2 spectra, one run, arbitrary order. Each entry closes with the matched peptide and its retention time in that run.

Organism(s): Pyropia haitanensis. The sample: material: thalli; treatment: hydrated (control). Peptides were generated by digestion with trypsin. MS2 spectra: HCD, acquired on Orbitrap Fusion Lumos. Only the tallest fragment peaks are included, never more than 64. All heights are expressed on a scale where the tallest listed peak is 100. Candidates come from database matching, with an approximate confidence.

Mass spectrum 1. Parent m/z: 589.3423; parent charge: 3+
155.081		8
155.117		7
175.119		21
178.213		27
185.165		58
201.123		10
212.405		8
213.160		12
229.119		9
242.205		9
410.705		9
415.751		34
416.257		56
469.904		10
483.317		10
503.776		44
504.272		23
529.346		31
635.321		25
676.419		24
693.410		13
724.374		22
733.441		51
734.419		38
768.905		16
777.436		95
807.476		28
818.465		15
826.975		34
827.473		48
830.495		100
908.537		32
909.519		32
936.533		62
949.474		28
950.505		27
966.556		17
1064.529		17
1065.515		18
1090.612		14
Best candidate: IVNRPINEPGFLLQR
Conf.: 0.99
Lower-ranked matches: -
Ion assignments: y7 830.495, y13(2+) 777.436, b8 936.533, a2 185.165, y3 416.257, y6 733.441, y14(2+) 13C 827.473, y7(2+) 415.751, y14(2+) 826.975, a8 908.537, y4 529.346, b7 807.476, y5 676.419, y1 175.119, y13-NH3(2+) 768.905, y14-NH3(2+) 818.465, b10 1090.612, b2 213.160, b4 483.317, int PG 155.081
Retention time: 37.3 min

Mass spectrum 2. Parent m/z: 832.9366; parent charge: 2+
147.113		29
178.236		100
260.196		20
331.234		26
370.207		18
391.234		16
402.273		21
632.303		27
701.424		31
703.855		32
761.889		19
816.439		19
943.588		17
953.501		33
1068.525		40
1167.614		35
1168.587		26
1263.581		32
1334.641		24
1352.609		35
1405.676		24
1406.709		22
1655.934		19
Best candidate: AAVQQVDHDGLEAALK
Conf.: 0.99
Lower-ranked matches: -
Ion assignments: y10 1068.525, y11 1167.614, y9 953.501, y13-NH3(2+) 703.855, b12 1263.581, y7 701.424, y1 147.113, b12(2+) 632.303, y3 331.234, b14 1405.676, b13 1334.641, y13-NH3 1406.709, y4 402.273, y2 260.196, y14(2+) 761.889, y8 816.439, b4 370.207
Retention time: 26.4 min